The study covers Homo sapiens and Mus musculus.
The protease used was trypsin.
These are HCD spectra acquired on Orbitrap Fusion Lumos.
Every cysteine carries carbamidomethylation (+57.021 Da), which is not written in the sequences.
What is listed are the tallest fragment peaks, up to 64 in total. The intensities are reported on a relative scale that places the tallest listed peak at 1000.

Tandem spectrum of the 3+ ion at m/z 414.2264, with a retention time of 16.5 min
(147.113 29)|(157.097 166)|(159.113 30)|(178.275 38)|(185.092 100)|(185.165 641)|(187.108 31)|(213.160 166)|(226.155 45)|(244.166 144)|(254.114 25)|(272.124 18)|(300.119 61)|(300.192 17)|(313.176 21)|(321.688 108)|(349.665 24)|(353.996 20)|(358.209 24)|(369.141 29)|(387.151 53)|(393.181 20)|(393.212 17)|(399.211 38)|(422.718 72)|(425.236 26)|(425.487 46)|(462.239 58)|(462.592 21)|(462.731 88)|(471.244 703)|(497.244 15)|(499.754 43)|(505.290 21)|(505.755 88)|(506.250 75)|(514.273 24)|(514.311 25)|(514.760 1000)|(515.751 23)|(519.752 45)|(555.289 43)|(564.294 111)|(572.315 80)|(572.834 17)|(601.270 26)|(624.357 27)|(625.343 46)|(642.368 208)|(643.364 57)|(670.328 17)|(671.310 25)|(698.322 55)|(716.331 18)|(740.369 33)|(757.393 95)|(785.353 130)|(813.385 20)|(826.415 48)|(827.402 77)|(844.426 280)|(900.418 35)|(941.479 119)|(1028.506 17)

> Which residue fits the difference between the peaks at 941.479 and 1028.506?
Gap: 87.027 | Match: serine (S) | Residue mass: 87.032

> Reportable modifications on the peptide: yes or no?
No, nothing to report.

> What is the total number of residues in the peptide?
11 residues long.

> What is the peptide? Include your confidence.
LVSPSDQRNPK
Certainty: 0.99

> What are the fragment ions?
147.113 is y_1 | 244.166 is y_2 | 358.209 is y_3 | 514.311 is y_4 | 642.368 is y_5 | 321.688 is y_5++ | 757.393 is y_6 | 844.426 is y_7 | 422.718 is y_7++ | 941.479 is y_8 | 471.244 is y_8++ | 1028.506 is y_9 | 514.760 is y_9++ | 564.294 is y_10++ | 213.160 is b_2 | 300.192 is b_3 | 226.155 is y_2-H2O | 625.343 is y_5-NH3 | 313.176 is y_5-NH3++ | 740.369 is y_6-NH3 | 826.415 is y_7-H2O | 827.402 is y_7-NH3 | 462.239 is y_8-H2O++ | 462.731 is y_8-NH3++ | 505.755 is y_9-H2O++ | 506.250 is y_9-NH3++ | 555.289 is y_10-H2O++ | 185.165 is a_2 | 157.097 is SP-CO internal | 159.113 is VS-CO internal | 185.092 is SP internal | 187.108 is VS internal | 254.114 is SPS-H2O internal | 272.124 is SPS internal | 300.119 is PSD internal | 387.151 is SPSD internal | 399.211 is QRN internal | 698.322 is PSDQRN internal

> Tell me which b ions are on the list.
b2 and b3.

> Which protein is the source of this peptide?
Tyrosine-protein phosphatase non-receptor type 14 (PTPN14, Q15678, Homo sapiens), residues 510 to 520.